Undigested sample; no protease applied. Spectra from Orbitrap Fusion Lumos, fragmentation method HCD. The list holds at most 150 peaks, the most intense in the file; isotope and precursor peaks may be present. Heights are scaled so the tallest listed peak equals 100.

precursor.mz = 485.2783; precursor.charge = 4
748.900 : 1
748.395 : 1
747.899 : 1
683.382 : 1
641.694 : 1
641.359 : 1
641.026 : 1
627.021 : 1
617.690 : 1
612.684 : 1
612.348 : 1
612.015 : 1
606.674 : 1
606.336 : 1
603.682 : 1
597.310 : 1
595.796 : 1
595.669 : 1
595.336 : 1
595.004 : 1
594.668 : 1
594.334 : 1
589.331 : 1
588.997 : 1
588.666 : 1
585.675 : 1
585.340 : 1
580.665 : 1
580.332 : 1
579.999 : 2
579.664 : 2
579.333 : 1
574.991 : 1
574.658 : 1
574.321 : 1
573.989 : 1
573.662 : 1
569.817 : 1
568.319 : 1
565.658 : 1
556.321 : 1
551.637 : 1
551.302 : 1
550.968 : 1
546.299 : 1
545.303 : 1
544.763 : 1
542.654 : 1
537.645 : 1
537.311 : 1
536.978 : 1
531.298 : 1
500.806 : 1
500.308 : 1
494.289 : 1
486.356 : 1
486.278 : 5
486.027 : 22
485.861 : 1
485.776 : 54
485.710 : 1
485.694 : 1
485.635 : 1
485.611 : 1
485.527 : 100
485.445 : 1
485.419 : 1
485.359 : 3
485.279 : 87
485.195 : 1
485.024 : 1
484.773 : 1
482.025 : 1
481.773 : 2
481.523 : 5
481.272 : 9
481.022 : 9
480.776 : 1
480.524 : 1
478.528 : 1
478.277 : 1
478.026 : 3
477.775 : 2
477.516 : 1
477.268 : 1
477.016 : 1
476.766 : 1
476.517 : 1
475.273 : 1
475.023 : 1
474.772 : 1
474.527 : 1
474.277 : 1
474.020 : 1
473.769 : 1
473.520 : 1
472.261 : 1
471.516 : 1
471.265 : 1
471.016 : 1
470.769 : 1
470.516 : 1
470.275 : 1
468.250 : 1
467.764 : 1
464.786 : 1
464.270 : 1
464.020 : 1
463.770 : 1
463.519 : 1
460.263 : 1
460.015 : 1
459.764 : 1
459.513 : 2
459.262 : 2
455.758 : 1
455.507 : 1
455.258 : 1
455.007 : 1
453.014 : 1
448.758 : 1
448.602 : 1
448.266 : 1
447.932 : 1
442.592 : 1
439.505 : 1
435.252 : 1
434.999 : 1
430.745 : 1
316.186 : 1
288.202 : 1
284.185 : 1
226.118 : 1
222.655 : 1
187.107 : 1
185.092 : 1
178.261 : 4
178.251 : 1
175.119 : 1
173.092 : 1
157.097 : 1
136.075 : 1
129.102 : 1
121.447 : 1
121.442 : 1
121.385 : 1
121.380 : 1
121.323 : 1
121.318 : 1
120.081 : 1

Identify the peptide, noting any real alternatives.
* SPQQRWRAKVQERIR, secure

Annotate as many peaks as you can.
157.10 a2, 175.12 y1, 185.09 b2, 222.66 y3(2+), 288.20 y2, 447.93 y10(3+), 448.27 y10(3+) isotope, 448.60 y10(3+) 2nd isotope, 463.52 y14(4+), 463.77 y14(4+) isotope, 464.02 y14(4+) 2nd isotope, 464.27 y14(4+) 3rd isotope, 464.79 y7(2+), 480.78 prec-H2O(4+), 481.02 prec-NH3(4+), 481.27 prec-NH3(4+) isotope, 481.52 prec-NH3(4+) 2nd isotope, 481.77 prec-NH3(4+) 3rd isotope, 485.28 prec(4+), 500.31 y8(2+), 500.81 y8(2+) isotope, 542.65 y12(3+), 550.97 b13(3+), 551.30 b13(3+) isotope, 551.64 b13(3+) 2nd isotope, 556.32 y4-NH3, 569.82 b9(2+), 585.34 y13(3+), 585.68 y13(3+) isotope, 588.67 b14(3+), 589.00 b14(3+) isotope, 589.33 b14(3+) 2nd isotope, 597.31 b5, 617.69 y14(3+), 683.38 b11(2+), 747.90 b12(2+), 748.40 b12(2+) isotope, 748.90 b12(2+) 2nd isotope